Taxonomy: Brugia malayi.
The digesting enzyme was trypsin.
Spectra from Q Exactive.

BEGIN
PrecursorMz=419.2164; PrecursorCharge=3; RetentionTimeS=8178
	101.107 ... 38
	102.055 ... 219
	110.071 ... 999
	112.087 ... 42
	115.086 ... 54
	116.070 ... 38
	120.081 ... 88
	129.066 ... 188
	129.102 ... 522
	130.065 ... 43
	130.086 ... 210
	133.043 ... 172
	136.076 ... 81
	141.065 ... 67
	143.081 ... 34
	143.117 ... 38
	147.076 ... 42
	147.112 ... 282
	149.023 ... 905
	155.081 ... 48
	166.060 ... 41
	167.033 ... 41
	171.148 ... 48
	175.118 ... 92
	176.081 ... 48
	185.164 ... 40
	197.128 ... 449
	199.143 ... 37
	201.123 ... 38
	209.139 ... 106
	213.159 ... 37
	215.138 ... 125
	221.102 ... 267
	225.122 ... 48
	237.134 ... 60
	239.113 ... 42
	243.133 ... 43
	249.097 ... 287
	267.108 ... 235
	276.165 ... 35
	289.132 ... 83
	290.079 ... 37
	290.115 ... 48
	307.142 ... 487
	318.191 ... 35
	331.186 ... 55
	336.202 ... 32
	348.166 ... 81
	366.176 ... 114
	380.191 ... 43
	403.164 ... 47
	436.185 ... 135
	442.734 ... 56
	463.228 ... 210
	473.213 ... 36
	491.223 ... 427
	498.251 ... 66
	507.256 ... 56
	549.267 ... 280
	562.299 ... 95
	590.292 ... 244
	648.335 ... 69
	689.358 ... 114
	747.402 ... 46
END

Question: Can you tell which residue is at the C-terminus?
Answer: The residue is lysine (K).

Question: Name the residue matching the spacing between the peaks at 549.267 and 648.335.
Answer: They sit 99.068 apart, and that matches valine (V) (residue mass 99.068).

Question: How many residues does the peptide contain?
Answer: Number of residues: 10.

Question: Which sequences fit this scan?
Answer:
1. ELEHVVLEC(+57.02)K - 99%

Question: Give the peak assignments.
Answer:
ion	m/z
y1	147.112
y2	307.142
y3	436.185
y4	549.267
y5	648.335
y6	747.402
y7^2+	442.734
y8^2+	507.256
b2	243.133
y1-18	129.102
y1-17	130.086
y2-18	289.132
y2-17	290.115
y8-18^2+	498.251
b2-18	225.122
b4-18	491.223
b5-18	590.292
b6-18	689.358
a1	102.055
a2	215.138
int VV-28	171.148
int VL-28	185.164
int VV	199.143
int HV-28	209.139
int VL	213.159
int HV	237.134
int EH-28	239.113
int EH-18	249.097
int EH	267.108
int EC(+57.02)	290.079
int HVV	336.202
int EHV-18	348.166
int EHV	366.176
int LEH	380.191
int LEC(+57.02)	403.164
imm(K)	101.107
imm(H)	110.071
imm(C(cam))	133.043

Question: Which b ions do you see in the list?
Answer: b2.

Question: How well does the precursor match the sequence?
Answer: Compared with the calculated m/z (419.2166), the error amounts to -0.4 ppm.

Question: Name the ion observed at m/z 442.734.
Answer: Ion y7^2+ is the peak at m/z 442.734: the last 7 residues (HVVLECK), charge 2+.

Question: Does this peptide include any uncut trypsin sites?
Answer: None.